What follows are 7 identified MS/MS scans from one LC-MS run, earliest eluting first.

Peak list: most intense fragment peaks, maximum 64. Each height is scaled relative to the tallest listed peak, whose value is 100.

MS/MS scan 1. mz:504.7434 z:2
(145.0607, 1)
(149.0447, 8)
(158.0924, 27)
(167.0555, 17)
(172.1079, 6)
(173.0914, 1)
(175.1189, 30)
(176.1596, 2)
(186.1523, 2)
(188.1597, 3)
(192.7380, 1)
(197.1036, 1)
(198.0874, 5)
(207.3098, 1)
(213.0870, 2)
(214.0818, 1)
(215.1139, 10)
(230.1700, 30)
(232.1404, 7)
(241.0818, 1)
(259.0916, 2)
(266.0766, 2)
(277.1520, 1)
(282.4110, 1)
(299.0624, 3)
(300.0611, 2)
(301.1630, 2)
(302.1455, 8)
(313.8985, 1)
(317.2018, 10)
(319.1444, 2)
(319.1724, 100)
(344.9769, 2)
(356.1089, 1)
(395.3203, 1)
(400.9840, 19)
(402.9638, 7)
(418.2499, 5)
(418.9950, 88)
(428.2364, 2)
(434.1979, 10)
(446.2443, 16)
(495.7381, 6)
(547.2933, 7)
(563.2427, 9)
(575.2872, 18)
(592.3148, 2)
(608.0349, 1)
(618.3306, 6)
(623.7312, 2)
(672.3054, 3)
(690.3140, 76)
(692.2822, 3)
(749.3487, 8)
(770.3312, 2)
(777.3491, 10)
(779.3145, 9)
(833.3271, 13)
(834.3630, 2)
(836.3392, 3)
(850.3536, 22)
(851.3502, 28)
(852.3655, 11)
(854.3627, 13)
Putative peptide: (+229.16)-SEEDSGR
Est. probability: 0.99
Order not shown by the fragments: none
Matched peaks: 175.1189 (y1), 232.1404 (y2), 319.1724 (y3), 434.1979 (y4), 563.2427 (y5), 692.2822 (y6), 317.2018 (b1), 446.2443 (b2), 575.2872 (b3), 690.3140 (b4), 777.3491 (b5), 834.3630 (b6), 158.0924 (y1-NH3), 215.1139 (y2-NH3), 301.1630 (y3-H2O), 302.1455 (y3-NH3), 428.2364 (b2-H2O), 672.3054 (b4-H2O), 418.2499 (a2), 547.2933 (a3), 749.3487 (a5), 495.7381 (prec-H2O 2+), 145.0607 (int. SG), 241.0818 (int. EE-H2O), 259.0916 (int. EE), 230.1700 (whole tag)

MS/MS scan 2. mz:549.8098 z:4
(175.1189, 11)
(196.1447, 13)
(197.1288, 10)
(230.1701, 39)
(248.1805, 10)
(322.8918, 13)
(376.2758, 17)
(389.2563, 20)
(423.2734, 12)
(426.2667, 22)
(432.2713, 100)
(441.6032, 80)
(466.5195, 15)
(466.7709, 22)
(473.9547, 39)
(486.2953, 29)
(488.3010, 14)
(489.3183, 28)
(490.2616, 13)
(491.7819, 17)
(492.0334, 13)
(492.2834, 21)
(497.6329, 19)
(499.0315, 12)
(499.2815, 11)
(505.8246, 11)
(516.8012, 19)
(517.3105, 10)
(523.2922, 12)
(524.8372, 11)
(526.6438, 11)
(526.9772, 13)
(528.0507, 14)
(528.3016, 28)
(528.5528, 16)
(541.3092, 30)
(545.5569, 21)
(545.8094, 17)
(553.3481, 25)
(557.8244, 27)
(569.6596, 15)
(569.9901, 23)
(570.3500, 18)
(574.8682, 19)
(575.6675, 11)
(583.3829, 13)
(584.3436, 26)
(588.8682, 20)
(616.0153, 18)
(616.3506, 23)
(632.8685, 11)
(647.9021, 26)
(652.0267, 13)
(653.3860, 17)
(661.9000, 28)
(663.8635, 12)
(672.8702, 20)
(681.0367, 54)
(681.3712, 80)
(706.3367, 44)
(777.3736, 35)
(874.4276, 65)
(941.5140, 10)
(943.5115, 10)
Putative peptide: (+229.16)-GRPPK(+229.16)AGAEPASEREVS
Est. probability: 0.90
Order not shown by the fragments: G1-E9, R14-S17
Matched peaks: 490.2616 (y4), 706.3367 (y6), 777.3736 (y7), 874.4276 (y8), 661.9000 (b9 2+), 441.6032 (b9 3+), 473.9547 (b10 3+), 497.6329 (b11 3+), 526.6438 (b12 3+), 569.6596 (b13 3+), 426.2667 (b2-NH3), 489.3183 (b5-NH3 2+), 524.8372 (b6-NH3 2+), 553.3481 (b7-NH3 2+), 588.8682 (b8-NH3 2+), 653.3860 (b9-NH3 2+), 545.5569 (prec-NH3 4+), 230.1701 (whole tag), 526.9772 (b12 3+ isotope), 545.8094 (prec-NH3 4+ isotope), 569.9901 (b13 3+ isotope)

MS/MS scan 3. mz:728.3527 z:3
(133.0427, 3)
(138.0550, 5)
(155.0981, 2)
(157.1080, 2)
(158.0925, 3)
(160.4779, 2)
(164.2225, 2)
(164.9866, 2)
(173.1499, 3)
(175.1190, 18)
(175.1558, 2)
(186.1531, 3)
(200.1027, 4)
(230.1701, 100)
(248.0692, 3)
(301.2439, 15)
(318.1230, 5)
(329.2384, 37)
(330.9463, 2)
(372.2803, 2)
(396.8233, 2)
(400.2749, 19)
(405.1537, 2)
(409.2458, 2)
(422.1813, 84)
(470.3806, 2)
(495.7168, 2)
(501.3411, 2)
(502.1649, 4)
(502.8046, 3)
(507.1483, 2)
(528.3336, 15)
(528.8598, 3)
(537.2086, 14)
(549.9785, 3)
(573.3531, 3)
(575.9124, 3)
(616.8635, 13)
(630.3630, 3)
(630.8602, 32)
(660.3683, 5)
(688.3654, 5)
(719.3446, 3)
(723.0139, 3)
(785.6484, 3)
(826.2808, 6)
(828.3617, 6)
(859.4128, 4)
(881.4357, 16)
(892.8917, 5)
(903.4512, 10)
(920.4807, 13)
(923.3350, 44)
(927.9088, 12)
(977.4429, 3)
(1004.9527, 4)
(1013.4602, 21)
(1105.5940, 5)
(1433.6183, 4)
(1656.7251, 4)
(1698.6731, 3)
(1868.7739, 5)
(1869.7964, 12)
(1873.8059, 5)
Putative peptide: (+229.16)-VAQC(+57.02)SQK(+229.16)PC(+57.02)EDSC(+57.02)R
Est. probability: 0.99
Order not shown by the fragments: S5-Q6, C9-E10, S12-C13
Matched peaks: 175.1190 (y1), 422.1813 (y3), 537.2086 (y4), 826.2808 (y6), 923.3350 (y7), 828.3617 (y11 2+), 927.9088 (y13 2+), 329.2384 (b1), 400.2749 (b2), 528.3336 (b3), 688.3654 (b4), 903.4512 (b6), 630.8602 (b7 2+), 881.4357 (b11 2+), 157.1080 (y1-H2O), 158.0925 (y1-NH3), 318.1230 (y2-NH3), 405.1537 (y3-NH3), 301.2439 (a1), 372.2803 (a2), 660.3683 (a4), 200.1027 (int. AQ), 248.0692 (int. C(+57.02)S), 573.3531 (int. SQK(+229.16)), 133.0427 (C(cam) immonium), 230.1701 (whole tag)

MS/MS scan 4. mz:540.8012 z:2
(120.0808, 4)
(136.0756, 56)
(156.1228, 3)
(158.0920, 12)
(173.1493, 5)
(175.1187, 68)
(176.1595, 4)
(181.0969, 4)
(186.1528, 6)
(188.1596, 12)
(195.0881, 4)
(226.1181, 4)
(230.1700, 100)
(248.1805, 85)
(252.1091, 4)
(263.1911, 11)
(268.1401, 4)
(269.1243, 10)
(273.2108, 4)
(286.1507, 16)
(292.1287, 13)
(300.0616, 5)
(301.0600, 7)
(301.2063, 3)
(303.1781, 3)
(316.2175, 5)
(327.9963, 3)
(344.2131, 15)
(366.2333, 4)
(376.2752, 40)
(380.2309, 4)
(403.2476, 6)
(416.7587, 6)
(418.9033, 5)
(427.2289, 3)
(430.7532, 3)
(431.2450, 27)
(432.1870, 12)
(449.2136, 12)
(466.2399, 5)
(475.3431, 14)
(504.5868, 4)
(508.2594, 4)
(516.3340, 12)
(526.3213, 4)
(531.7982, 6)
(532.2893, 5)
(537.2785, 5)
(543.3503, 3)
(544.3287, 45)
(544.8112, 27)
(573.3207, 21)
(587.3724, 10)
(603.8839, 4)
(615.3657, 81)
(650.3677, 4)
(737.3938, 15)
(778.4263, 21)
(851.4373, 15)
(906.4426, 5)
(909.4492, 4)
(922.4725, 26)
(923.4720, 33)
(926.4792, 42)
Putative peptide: (+229.16)-NSLAYQR
Est. probability: 0.99
Order not shown by the fragments: none
Matched peaks: 175.1187 (y1), 303.1781 (y2), 466.2399 (y3), 537.2785 (y4), 650.3677 (y5), 737.3938 (y6), 344.2131 (b1), 431.2450 (b2), 544.3287 (b3), 615.3657 (b4), 778.4263 (b5), 158.0920 (y1-NH3), 286.1507 (y2-NH3), 449.2136 (y3-NH3), 526.3213 (b3-H2O), 316.2175 (a1), 403.2476 (a2), 516.3340 (a3), 587.3724 (a4), 531.7982 (prec-H2O 2+), 532.2893 (prec-NH3 2+), 292.1287 (int. YQ), 136.0756 (Y immonium), 230.1700 (whole tag)

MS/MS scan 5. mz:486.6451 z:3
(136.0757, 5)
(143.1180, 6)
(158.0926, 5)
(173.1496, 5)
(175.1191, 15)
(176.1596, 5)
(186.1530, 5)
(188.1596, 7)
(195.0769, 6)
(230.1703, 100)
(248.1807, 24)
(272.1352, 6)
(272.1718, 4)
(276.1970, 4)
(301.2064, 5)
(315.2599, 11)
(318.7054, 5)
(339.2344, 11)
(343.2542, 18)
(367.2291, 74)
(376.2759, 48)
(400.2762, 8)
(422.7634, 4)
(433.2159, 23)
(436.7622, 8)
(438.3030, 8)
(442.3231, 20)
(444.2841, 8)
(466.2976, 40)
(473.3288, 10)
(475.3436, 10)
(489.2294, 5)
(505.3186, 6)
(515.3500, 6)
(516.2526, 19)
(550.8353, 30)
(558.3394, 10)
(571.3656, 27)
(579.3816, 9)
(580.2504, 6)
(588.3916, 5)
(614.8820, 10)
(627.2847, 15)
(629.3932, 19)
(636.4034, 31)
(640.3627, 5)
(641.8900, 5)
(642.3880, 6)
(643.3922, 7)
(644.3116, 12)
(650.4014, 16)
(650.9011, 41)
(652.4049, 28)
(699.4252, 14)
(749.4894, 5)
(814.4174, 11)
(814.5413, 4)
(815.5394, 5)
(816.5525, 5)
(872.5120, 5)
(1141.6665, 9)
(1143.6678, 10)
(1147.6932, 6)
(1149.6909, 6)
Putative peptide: (+229.16)-IVEQINRK(+229.16)
Est. probability: 0.95
Order not shown by the fragments: I5-R7
Matched peaks: 376.2759 (y1), 444.2841 (y5 2+), 558.3394 (y7 2+), 343.2542 (b1), 442.3231 (b2), 571.3656 (b3), 699.4252 (b4), 515.3500 (y2-NH3), 629.3932 (y3-NH3), 315.2599 (a1), 230.1703 (whole tag)

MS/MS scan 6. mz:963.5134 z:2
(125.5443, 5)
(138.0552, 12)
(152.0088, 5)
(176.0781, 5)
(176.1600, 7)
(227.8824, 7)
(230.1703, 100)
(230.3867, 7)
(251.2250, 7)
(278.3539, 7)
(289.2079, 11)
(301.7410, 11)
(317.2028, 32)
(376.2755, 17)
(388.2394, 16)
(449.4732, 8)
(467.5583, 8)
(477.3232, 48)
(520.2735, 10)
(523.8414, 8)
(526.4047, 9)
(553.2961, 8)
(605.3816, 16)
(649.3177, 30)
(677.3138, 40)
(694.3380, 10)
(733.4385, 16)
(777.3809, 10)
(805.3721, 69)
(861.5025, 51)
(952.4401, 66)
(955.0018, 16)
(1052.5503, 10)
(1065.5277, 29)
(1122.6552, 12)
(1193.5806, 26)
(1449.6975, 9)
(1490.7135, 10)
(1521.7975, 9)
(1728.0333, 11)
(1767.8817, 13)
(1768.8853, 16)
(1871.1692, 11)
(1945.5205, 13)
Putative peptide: (+229.16)-SAC(+57.02)EQFIQQQTK(+229.16)
Est. probability: 0.99
Order not shown by the fragments: C3-E4
Matched peaks: 376.2755 (y1), 477.3232 (y2), 605.3816 (y3), 733.4385 (y4), 861.5025 (y5), 317.2028 (b1), 388.2394 (b2), 677.3138 (b4), 805.3721 (b5), 952.4401 (b6), 1065.5277 (b7), 1193.5806 (b8), 1449.6975 (b10), 289.2079 (a1), 520.2735 (a3), 649.3177 (a4), 777.3809 (a5), 955.0018 (prec-NH3 2+), 230.1703 (whole tag)

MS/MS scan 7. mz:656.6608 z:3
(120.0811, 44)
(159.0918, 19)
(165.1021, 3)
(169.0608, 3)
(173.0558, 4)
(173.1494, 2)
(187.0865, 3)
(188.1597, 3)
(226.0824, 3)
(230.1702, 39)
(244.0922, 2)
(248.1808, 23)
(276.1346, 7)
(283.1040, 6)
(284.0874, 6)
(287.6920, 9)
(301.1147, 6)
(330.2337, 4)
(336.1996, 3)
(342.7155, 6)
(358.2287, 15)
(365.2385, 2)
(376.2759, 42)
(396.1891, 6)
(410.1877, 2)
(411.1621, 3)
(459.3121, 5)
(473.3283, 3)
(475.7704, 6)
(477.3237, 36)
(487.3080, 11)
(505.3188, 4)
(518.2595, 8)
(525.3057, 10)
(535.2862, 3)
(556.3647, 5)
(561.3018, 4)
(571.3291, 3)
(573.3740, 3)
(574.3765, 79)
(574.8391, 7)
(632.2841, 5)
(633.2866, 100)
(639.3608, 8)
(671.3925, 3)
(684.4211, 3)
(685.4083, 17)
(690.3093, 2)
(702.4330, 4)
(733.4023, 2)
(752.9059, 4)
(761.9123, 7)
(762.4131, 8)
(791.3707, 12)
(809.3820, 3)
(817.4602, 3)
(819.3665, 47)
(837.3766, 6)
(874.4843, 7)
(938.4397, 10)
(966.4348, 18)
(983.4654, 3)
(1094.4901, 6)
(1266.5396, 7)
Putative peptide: (+229.16)-QC(+57.02)DWFQGDQPTK(+229.16)
Est. probability: 0.99
Order not shown by the fragments: none
Matched peaks: 376.2759 (y1), 477.3237 (y2), 574.3765 (y3), 287.6920 (y3 2+), 702.4330 (y4), 817.4602 (y5), 874.4843 (y6), 358.2287 (b1), 518.2595 (b2), 633.2866 (b3), 819.3665 (b4), 966.4348 (b5), 1094.4901 (b6), 1266.5396 (b8), 459.3121 (y2-H2O), 556.3647 (y3-H2O), 684.4211 (y4-H2O), 685.4083 (y4-NH3), 342.7155 (y4-H2O 2+), 330.2337 (a1), 791.3707 (a4), 938.4397 (a5), 173.0558 (int. GD), 244.0922 (int. DQ), 276.1346 (int. FQ), 301.1147 (int. QGD), 120.0811 (F immonium), 159.0918 (W immonium), 230.1702 (whole tag)

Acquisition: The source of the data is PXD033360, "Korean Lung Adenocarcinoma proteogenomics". Sample species: Homo sapiens. Experimental condition: material: lung tissue; clinical group: never-smoker lung adenocarcinoma without EGFR or ALK alteration; extract: tryptic peptides, high-pH reversed-phase fraction, global proteome; fraction: 13. The digesting enzyme was trypsin. Precursors were fragmented using HCD; instrument: Q Exactive.